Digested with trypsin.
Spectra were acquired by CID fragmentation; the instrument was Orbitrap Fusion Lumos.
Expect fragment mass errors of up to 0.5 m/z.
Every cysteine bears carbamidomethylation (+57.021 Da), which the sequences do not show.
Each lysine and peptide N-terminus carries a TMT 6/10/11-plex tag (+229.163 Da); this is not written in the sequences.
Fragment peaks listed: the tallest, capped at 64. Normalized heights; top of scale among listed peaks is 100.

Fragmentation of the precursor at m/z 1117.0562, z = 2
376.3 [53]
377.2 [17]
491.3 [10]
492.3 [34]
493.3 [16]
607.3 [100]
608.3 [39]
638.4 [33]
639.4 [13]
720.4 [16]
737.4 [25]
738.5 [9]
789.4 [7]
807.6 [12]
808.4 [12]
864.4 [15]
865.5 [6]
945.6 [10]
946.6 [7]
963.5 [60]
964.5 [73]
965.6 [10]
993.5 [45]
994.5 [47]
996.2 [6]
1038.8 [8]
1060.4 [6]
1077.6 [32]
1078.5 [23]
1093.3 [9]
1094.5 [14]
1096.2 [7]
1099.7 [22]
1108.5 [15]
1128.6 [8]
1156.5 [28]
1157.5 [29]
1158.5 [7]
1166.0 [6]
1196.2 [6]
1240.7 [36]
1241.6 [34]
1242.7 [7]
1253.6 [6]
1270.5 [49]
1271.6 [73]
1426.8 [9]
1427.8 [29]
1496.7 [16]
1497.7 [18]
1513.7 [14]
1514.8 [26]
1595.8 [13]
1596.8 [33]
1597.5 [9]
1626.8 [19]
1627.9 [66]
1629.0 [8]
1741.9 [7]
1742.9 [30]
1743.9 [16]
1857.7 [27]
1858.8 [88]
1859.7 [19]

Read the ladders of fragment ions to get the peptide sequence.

Converting the precursor at m/z 1117.0562 (2+) to neutral mass gives 2232.098 Da.

Beginning at water plus a proton (19.018), read the y ions from the C-terminus:
y1 376.3: +357.3 = K(+229.16)
y2 491.3: +115.0 = D
y3 638.4: +147.1 = F
y4 737.4: +99.0 = V
y6 963.5: +226.1 = a gap, perhaps E + P, or L/I + L/I
y7 1077.6: +114.1 = N
y8 1240.7: +163.1 = Y
y? 1426.8: +186.1 = a gap, perhaps W, or A + D, or E + G, or S + V
y? 1513.7: +86.9 = S
y? 1626.8: +113.1 = L/I
y? 1741.9: +115.1 = D
MH+ - last y ion: 491.2 = a gap, perhaps D + F, or D + M(+15.99), or M + M, or V + Y, after taking off the terminal +229.16

b ladder, starting at 1.007 for a proton, read from the N-terminus:
b1 377.2: +376.2 = F with the terminal +229.16
b2 492.3: +115.1 = D
b3 607.3: +115.0 = D
b4 720.4: +113.1 = L/I
b5 807.6: +87.2 = S
b6 864.4: +56.8 = G
b7 993.5: +129.1 = E
b8 1156.5: +163.0 = Y
b9 1270.5: +114.0 = N
b11 1496.7: +226.2 = a gap, perhaps E + P, or L/I + L/I
b12 1595.8: +99.1 = V
b13 1742.9: +147.1 = F
From the last b ion to the whole peptide (MH+ - H2O): 472.2 = a gap, perhaps D + K(+229.16)

Combined: FDDLSGEYN{226.2}VFDK. These steps give only the mass of each gap. Leu and Ile weigh the same, so both are written L.

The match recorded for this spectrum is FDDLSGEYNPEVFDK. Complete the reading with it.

226.2 = PE (calculated 226.095)
Peptide mass: 2232.099 Da (calculated).

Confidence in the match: 0.99
Assigned peaks:
376.3	y1
377.2	b1
491.3	y2
492.3	b2
607.3	b3
608.3	b3 isotope
638.4	y3
639.4	y3 isotope
720.4	b4
737.4	y4
738.5	y4 isotope
789.4	b5-18
807.6	b5
864.4	b6
865.5	b6 isotope
945.6	y6-18
963.5	y6
993.5	b7
1060.4	y7-17
1077.6	y7
1078.5	y7 isotope
1156.5	b8
1240.7	y8
1241.6	y8 isotope
1253.6	b9-17
1270.5	b9
1426.8	y10
1496.7	b11
1497.7	b11 isotope
1513.7	y11
1595.8	b12
1626.8	y12
1741.9	y13
1742.9	b13
1743.9	b13 isotope